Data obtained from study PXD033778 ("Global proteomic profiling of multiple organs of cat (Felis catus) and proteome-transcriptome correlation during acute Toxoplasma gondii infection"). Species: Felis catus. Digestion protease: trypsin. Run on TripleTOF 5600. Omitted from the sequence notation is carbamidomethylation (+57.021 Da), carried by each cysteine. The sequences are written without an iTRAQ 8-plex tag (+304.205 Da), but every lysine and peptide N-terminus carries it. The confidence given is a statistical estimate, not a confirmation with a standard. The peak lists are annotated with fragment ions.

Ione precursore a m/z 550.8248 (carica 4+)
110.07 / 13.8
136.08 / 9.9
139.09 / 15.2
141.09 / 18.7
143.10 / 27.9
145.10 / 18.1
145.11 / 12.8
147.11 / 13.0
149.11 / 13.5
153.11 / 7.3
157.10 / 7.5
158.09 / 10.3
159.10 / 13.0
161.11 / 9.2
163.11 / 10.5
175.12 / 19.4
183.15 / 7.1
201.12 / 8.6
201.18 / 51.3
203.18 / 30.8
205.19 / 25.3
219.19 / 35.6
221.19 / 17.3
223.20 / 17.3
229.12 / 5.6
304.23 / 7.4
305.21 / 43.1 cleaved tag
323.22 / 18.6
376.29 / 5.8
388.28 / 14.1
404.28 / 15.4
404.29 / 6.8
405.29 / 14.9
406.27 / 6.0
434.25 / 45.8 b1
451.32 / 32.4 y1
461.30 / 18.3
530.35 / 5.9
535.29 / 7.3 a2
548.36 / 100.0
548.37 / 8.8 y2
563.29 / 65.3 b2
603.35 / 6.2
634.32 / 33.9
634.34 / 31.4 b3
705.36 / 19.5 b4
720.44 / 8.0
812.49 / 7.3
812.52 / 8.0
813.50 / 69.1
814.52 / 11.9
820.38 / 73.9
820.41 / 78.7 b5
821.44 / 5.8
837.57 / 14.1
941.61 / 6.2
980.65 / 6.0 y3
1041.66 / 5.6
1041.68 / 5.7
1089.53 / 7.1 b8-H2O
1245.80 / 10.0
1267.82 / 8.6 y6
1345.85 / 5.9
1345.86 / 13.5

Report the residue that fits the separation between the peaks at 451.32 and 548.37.
Measured gap 97.05 versus residue mass 97.05: a match to proline (P).

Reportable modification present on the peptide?
No, none.

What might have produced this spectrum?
{"EEAADLSSLKPK": "very high"}

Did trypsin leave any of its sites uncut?
Missed cleavages: none.

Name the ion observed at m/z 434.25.
m/z 434.25 is labelled b1, which refers to the first residue (E), charge 1+.